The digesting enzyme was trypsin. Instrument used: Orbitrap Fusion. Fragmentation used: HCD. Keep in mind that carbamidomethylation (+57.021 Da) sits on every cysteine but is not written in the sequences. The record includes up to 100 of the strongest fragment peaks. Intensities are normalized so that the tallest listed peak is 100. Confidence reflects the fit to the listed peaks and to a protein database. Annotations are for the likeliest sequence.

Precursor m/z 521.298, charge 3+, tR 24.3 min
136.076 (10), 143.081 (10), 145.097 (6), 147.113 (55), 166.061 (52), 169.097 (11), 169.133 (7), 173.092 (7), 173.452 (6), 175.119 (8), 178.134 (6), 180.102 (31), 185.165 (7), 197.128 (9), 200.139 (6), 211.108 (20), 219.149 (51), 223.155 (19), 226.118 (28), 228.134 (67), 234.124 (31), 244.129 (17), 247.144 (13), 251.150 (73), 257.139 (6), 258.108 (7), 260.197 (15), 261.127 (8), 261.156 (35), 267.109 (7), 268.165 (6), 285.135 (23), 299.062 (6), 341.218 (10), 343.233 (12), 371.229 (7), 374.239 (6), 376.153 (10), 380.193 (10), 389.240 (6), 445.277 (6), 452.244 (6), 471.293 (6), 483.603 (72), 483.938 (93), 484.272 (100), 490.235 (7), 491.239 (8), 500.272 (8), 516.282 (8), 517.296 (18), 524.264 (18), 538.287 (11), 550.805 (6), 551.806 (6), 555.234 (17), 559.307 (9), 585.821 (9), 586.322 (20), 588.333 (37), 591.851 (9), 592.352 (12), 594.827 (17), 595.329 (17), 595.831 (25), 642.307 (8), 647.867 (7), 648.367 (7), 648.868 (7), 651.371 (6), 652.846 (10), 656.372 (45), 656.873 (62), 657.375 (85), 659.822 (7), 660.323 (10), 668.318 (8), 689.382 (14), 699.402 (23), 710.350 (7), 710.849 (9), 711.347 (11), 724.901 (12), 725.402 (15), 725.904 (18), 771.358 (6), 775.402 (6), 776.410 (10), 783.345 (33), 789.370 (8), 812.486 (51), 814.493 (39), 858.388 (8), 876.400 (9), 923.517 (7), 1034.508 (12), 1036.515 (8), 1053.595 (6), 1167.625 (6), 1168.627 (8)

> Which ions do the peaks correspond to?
{"y1 +K": 147.113, "y2 +N": 261.156, "y3 +L": 374.239, "y4 +A": 445.277, "y11++": 591.851, "y12++ +E": 656.372, "y13++ +H": 724.901, "y13+++": 483.603, "b2 +IH": 251.150, "b3 +E": 380.193, "b8++": 452.244, "b10++ +LT": 559.307, "b11++ +A": 594.827, "b12++ +L": 651.371, "y2-NH3": 244.129, "y7-NH3++": 371.229, "b9-NH3++": 500.272, "b11-H2O++": 585.821, "a2": 223.155, "y13+++ 13C": 483.938, "y13+++ 13C2": 484.272, "y11++ 13C": 592.352, "b11++ 13C": 595.329, "b11++ 13C2": 595.831, "y12++ 13C": 656.873, "y12++ 13C2": 657.375, "y13++ 13C": 725.402, "y13++ 13C2": 725.904}

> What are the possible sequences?
#1 IHENRPGVLTALNK (confidence 99%)